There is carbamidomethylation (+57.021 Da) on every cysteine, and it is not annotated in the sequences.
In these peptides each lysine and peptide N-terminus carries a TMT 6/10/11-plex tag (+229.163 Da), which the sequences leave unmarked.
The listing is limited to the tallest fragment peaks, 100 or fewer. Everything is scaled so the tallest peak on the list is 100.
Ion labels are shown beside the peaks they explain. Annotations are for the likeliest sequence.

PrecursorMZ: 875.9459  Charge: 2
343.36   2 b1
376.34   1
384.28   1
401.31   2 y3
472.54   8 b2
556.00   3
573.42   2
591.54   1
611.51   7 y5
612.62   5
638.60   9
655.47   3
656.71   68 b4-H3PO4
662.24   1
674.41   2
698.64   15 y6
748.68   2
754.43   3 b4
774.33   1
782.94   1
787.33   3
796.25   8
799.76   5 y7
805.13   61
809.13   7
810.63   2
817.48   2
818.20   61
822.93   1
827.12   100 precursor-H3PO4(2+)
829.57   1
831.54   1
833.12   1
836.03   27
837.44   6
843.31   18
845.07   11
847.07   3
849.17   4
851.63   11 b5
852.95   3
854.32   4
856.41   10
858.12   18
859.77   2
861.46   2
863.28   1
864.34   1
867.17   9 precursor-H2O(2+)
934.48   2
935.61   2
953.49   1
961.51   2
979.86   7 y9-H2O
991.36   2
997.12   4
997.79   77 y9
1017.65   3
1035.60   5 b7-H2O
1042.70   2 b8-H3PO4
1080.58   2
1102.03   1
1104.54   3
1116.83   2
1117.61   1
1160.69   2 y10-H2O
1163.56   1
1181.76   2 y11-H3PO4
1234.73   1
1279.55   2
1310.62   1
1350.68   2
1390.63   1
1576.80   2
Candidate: LETT[+79.9663]PTTSPLPER
ID confidence: 95%
Modifications: phosphorylation on T4
Calculated mass: 1749.8753 Da
Mass error: +1.1 ppm
Intensity explained: 50%

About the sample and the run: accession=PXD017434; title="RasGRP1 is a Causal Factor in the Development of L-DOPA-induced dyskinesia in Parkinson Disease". The sample comes from Mus musculus. Recorded for this sample: material: striatum; treatment: L-DOPA; extract: phosphopeptide enrichment (Fe-NTA). enzyme=trypsin. Fragmentation: CID; instrument: Orbitrap Fusion. Fragments were measured at unit resolution, so match them within 0.5 m/z.